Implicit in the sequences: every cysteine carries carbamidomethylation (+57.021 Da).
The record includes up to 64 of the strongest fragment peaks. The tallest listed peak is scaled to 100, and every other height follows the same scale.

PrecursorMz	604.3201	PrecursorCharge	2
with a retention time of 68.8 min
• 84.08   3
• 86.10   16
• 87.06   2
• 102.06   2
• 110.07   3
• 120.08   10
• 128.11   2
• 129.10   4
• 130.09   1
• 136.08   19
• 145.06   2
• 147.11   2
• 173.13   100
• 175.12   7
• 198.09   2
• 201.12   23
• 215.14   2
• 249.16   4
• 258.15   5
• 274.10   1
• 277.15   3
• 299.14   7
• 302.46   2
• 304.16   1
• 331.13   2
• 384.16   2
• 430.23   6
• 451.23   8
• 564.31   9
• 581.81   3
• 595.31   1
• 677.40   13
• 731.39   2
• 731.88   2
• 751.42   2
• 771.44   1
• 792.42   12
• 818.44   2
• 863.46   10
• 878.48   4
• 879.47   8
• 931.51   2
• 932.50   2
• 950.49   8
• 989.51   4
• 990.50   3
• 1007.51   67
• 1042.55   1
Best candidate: SIGSADLLFER (near certain)
PTMs: none | Precursor error: +1.0 ppm | Bonds covered: 9 of 10 | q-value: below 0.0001 | Protein's organism: Nasonia vitripennis | Order not fixed by the main ion series: S1-I2
Fragment ions:
86.10 imm L/I
102.06 imm E
120.08 imm F
145.06 GS internal
173.13 a2
175.12 y1
201.12 b2
258.15 b3
274.10 SAD internal
304.16 y2
331.13 GSAD internal
451.23 y3
564.31 y4
595.31 parent-H2O 2+
677.40 y5
792.42 y6
863.46 y7
950.49 y8
989.51 y9-H2O
1007.51 y9

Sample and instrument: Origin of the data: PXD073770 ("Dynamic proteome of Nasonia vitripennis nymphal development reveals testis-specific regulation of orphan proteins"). Source species: Nasonia vitripennis. The peptides result from digestion with trypsin. Which instrument? Q Exactive HF.